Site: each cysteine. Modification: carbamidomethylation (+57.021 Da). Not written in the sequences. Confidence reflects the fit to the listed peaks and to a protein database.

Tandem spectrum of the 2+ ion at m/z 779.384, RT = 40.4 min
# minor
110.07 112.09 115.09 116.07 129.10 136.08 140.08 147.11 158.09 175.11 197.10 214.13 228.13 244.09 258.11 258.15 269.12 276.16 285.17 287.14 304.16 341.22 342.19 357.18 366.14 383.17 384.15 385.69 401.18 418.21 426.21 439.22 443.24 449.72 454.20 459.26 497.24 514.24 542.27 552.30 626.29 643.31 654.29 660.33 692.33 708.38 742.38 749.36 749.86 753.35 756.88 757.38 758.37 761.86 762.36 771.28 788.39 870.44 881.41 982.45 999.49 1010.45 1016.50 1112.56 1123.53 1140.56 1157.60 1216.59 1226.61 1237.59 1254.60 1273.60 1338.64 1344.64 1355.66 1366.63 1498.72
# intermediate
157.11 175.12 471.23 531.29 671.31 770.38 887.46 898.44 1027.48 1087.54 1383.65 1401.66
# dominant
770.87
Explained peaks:
| m/z | ion |
|---|---|
| 175.12 | y1 |
| 304.16 | y2 |
| 418.21 | y3 |
| 531.29 | y4 |
| 660.33 | y5 |
| 788.39 | y6 |
| 887.46 | y7 |
| 1016.50 | y8 |
| 1087.54 | y9 |
| 1216.59 | y10 |
| 1273.60 | y11 |
| 1344.64 | y12 |
| 1401.66 | y13 |
| 214.13 | b2 |
| 285.17 | b3 |
| 342.19 | b4 |
| 471.23 | b5 |
| 542.27 | b6 |
| 671.31 | b7 |
| 770.38 | b8 |
| 385.69 | b8 2+ |
| 898.44 | b9 |
| 449.72 | b9 2+ |
| 1027.48 | b10 |
| 514.24 | b10 2+ |
| 1140.56 | b11 |
| 1254.60 | b12 |
| 1383.65 | b13 |
| 692.33 | b13 2+ |
| 157.11 | y1-H2O |
| 158.09 | y1-NH3 |
| 287.14 | y2-NH3 |
| 401.18 | y3-NH3 |
| 870.44 | y7-NH3 |
| 197.10 | b2-NH3 |
| 454.20 | b5-NH3 |
| 654.29 | b7-NH3 |
| 753.35 | b8-NH3 |
| 881.41 | b9-NH3 |
| 1010.45 | b10-NH3 |
| 1123.53 | b11-NH3 |
| 1237.59 | b12-NH3 |
| 1366.63 | b13-NH3 |
| 443.24 | a5 |
| 643.31 | a7 |
| 742.38 | a8 |
| 999.49 | a10 |
| 1112.56 | a11 |
| 1226.61 | a12 |
| 1355.66 | a13 |
| 770.87 | prec-NH3 2+ |
| 228.13 | internal-VQ |
| 244.09 | internal-NE |
| 258.11 | internal-QE |
| 357.18 | internal-EVQ |
| 112.09 | imm(R-NH3) |
Best hit: RGAGEAEVQEINER, secure
Molecular formula: C62H104N22O25
Matched intensity: 86%
Backbone bonds with an ion: 13 of 13
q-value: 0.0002
Observed mass: 1556.753 Da

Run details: Digestion enzyme: trypsin. Acquired on Orbitrap Exploris 480 with HCD.